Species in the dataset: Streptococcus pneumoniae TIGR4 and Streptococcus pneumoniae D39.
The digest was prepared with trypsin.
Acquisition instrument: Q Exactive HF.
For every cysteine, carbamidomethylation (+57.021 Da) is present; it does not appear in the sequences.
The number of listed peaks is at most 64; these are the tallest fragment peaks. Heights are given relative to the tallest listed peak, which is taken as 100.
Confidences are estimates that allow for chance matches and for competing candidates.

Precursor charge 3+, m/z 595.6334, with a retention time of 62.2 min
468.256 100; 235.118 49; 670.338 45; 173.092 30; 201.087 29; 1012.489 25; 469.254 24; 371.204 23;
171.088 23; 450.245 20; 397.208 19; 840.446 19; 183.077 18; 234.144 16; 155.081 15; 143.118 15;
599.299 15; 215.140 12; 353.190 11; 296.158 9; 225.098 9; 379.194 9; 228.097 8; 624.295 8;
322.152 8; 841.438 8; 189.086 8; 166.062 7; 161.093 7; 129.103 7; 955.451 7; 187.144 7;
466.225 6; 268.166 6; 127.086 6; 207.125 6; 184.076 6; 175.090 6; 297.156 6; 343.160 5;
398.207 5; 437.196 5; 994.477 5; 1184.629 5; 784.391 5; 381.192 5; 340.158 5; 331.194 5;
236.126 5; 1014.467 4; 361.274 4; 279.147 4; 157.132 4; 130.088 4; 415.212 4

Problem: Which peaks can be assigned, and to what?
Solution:
- 234.144: y2
- 371.204: y3
- 468.256: y4
- 599.299: y5
- 670.338: y6
- 840.446: y8
- 955.451: y9
- 1012.489: y10
- 201.087: b2
- 415.212: b4
- 129.103: y1-H2O
- 130.088: y1-NH3
- 353.190: y3-H2O
- 450.245: y4-H2O
- 994.477: y10-H2O
- 784.391: y16-NH3 2+
- 183.077: b2-H2O
- 296.158: b3-H2O
- 397.208: b4-H2O
- 173.092: a2
- 161.093: TS-CO internal
- 187.144: LT-CO internal
- 189.086: TS internal
- 207.125: PH-CO internal
- 215.140: LT internal
- 225.098: HS internal
- 235.118: PH internal
- 322.152: PHS internal
- 343.160: GLGD internal
- 437.196: AMPH internal

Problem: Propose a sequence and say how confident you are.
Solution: EALTSTGLGDGIAMPHSK
Chance of being right: 99%

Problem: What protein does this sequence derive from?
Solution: PTS system, fructose specific IIABC components (SPD_0773, A0A0H2ZN94, Streptococcus pneumoniae), residues 52 to 69.

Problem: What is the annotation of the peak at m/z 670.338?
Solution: m/z 670.338 is labelled y6, which refers to the last 6 residues (AMPHSK), charge 1+.

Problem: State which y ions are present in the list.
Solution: y2, y3, y4, y5, y6, y8, y9 and y10.

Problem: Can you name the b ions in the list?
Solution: b2 and b4.